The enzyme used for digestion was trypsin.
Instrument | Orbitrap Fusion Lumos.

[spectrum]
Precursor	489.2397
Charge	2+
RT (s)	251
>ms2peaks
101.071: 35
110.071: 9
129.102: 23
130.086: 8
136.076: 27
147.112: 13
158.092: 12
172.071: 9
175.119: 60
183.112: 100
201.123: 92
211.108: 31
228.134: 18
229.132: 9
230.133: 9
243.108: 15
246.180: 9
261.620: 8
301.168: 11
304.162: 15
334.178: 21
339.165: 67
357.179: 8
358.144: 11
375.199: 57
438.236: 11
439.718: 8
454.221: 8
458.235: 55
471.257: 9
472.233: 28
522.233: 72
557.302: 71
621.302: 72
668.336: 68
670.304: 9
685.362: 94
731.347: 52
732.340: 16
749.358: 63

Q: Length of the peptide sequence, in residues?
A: 8 amino acid residues.

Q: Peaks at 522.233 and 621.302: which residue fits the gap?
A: Spacing 99.069 -> valine (V), residue mass 99.068.

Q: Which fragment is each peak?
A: [(175.119, "y1 +R"), (304.162, "y2 +E"), (375.199, "y3 +A"), (522.233, "y4 +M(+15.99)"), (261.620, "y4²⁺"), (621.302, "y5 +V"), (749.358, "y6 +Q"), (357.179, "b3 +EVQ"), (158.092, "y1-NH3"), (458.235, "y4-CH4SO"), (557.302, "y5-CH4SO"), (685.362, "y6-CH4SO"), (731.347, "y6-H2O"), (732.340, "y6-NH3"), (211.108, "b2-H2O"), (339.165, "b3-H2O"), (438.236, "b4-H2O"), (201.123, "a2"), (228.134, "int. VQ"), (101.071, "Q immonium")]

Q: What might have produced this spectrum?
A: EVQVM(+15.99)AER
Match confidence: 99%
Runners-up: none

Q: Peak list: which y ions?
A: y1, y2, y3, y4, y5 and y6.

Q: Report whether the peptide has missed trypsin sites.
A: It has none.

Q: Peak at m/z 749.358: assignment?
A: The signal at m/z 749.358 is annotated y6: the last 6 residues (QVMAER), charge 1+.

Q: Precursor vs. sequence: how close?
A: Calculated m/z 489.2397 implies an error of +0.1 ppm.